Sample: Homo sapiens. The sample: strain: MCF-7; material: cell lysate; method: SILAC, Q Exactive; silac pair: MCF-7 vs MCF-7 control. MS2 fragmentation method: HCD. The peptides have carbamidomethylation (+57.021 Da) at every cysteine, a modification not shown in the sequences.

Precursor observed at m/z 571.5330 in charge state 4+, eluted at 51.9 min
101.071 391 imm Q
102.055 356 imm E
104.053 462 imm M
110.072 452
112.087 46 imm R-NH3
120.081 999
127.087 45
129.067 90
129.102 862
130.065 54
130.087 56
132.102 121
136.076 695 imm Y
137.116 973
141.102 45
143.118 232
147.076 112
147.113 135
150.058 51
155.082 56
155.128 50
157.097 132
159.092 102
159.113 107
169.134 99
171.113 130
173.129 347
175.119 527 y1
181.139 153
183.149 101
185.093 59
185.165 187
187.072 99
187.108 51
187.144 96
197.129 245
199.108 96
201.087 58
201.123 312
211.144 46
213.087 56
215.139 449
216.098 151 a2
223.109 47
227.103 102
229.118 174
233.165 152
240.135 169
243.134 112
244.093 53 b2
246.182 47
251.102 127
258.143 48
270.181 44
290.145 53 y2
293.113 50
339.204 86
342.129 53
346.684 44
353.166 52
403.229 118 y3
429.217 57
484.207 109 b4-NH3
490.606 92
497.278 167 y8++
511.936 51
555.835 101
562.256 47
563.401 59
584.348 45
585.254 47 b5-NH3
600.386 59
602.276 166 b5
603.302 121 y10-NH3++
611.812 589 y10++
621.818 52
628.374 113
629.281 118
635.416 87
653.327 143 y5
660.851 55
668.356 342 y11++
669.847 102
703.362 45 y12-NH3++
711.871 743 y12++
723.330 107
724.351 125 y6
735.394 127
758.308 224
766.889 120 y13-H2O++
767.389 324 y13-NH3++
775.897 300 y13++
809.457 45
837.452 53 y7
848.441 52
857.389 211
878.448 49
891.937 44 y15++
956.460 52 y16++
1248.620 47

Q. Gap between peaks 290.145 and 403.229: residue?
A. The spacing of 113.084 matches leucine or isoleucine (L/I), whose residue mass is 113.084.

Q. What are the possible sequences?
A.
1. NEKETMQSLNDRLASYLDR: high

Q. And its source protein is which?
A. Keratin, type I cytoskeletal 18 (KRT18, P05783), residues 79 to 97.

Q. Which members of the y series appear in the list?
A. y1, y2, y3, y5, y6, y7, y8, y10, y11, y12, y13, y15 and y16.